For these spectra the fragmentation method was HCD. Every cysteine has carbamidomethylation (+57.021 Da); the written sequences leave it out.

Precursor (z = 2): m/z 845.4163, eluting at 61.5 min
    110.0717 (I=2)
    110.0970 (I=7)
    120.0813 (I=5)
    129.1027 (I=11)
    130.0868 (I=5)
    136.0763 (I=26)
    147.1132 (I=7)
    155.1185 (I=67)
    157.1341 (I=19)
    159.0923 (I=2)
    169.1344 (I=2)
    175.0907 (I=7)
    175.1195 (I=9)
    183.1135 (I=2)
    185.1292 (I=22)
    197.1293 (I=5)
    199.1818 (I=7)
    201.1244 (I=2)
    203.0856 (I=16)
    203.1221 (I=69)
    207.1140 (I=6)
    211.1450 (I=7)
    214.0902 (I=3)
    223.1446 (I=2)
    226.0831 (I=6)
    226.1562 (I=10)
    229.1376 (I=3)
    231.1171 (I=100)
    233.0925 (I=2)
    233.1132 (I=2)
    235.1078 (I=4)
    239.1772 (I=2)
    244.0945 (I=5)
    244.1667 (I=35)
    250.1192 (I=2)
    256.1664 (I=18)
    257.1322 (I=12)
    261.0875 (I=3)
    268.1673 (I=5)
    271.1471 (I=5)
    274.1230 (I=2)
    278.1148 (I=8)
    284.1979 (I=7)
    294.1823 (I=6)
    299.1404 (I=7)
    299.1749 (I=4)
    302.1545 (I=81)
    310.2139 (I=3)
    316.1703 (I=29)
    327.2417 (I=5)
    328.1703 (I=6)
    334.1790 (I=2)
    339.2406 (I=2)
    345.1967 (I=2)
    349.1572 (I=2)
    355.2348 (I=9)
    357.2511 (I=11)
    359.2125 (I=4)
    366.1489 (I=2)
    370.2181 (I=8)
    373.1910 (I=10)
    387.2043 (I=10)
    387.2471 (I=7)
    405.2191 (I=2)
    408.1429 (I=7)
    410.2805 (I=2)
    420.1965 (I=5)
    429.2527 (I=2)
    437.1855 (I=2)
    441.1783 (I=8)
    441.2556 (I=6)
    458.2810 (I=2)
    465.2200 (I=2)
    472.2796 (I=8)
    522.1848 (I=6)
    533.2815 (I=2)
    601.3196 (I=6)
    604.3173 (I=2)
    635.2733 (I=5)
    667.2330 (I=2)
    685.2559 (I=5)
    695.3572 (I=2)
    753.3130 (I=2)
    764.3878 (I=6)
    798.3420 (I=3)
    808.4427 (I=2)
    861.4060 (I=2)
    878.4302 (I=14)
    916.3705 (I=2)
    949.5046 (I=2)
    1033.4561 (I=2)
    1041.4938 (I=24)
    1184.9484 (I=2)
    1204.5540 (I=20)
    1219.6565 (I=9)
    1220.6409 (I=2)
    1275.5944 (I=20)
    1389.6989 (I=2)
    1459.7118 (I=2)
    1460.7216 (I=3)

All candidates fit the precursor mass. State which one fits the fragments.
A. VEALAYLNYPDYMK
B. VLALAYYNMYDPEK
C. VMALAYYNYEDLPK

C - VMALAYYNYEDLPK. Matching the b and y ions to the spectrum gives 1 for A, 2 for B and 13 for C.

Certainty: 99%
Annotated peaks:
ion	m/z
y1-H2O	129.1027
y1-NH3	130.0868
immonium Y	136.0763
y1	147.1132
int AL-CO	157.1341
int MA-CO	175.0907
int AL	185.1292
int MA	203.0856
a2	203.1221
int AY-CO	207.1140
int LP	211.1450
y2-H2O	226.1562
b2	231.1171
int AY	235.1078
y2	244.1667
int YN-CO	250.1192
int ALA	256.1664
int YN	278.1148
b3	302.1545
int MAL	316.1703
y3-H2O	339.2406
y3	357.2511
int YED	408.1429
int YYN	441.1783
y4	472.2796
int NYED	522.1848
y5	601.3196
y6	764.3878
y7-NH3	861.4060
y7	878.4302
y8	1041.4938
y9	1204.5540
y10	1275.5944
y12	1459.7118
y12 13C	1460.7216